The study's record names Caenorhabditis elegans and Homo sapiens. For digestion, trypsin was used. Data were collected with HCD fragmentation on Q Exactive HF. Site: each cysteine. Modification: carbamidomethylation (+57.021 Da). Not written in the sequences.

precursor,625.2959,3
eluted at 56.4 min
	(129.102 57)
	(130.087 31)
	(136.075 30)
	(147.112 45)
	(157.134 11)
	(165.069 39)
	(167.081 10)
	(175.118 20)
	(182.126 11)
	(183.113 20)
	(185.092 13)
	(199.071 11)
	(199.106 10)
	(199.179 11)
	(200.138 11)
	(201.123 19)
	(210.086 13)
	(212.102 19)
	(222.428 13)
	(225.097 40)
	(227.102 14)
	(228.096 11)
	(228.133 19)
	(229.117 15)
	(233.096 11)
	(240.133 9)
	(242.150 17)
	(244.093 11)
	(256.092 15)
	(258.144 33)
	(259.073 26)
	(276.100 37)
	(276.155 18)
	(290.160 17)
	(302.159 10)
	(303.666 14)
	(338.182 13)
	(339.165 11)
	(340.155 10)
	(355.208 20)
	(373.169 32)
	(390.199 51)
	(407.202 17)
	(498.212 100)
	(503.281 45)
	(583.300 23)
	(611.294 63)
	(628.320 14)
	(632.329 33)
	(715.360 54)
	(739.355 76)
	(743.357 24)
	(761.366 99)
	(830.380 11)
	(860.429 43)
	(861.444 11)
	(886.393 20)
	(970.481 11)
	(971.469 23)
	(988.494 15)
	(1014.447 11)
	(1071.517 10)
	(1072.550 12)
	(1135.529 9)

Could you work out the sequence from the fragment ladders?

The neutral mass calculated from the precursor m/z 625.2959 and charge 3+ is 1872.866 Da.

From a start of water plus a proton (19.018), the y ions read from the C-terminal end:
y1 147.112: +128.094 = K
y2 276.155: +129.043 = E
y3 390.199: +114.044 = N
y4 503.281: +113.082 = L/I
y5 632.329: +129.048 = E
y6 761.366: +129.037 = E
y7 860.429: +99.063 = V
y8 988.494: +128.065 = Q
y9 1135.529: +147.035 = M(+15.99)
MH+ - last y ion: 738.34 = a stretch of undetermined residues

b series | from N-terminus | start H+ (1.007):
b2 225.097: +224.090 = a gap, perhaps H + S
b3 338.182: +113.085 = L/I
b4 498.212: +160.030 = C(+57.02)
b5 611.294: +113.082 = L/I
b6 739.355: +128.061 = Q
b7 886.393: +147.038 = M(+15.99)
b8 1014.447: +128.054 = Q

Together the steps give (224.090 Da)LCLQM[Oxidation]QVEELNEK, with each open stretch written as its mass. Any L could be I.

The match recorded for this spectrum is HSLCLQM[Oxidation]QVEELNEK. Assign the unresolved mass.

- HS: calculated 224.091, observed 224.090
Total: 1872.871 Da calculated, 1872.866 Da from the precursor.

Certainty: secure, 99%
Peak labels:
- y1, 147.112
- y2, 276.155
- y3, 390.199
- y4, 503.281
- y5, 632.329
- y6, 761.366
- y7, 860.429
- y8, 988.494
- y9, 1135.529
- b2, 225.097
- b3, 338.182
- b4, 498.212
- b5, 611.294
- b6, 739.355
- b7, 886.393
- b8, 1014.447
- y1-H2O, 129.102
- y1-NH3, 130.087
- y2-H2O, 258.144
- y3-NH3, 373.169
- y6-H2O, 743.357
- y8-H2O, 970.481
- y8-NH3, 971.469
- a5, 583.300
- internal-SL-H2O, 183.113
- internal-QV-CO, 200.138
- internal-SL, 201.123
- internal-QV, 228.133
- internal-VE, 229.117
- internal-LQ, 242.150
- internal-NE, 244.093
- internal-QM[Oxidation], 276.100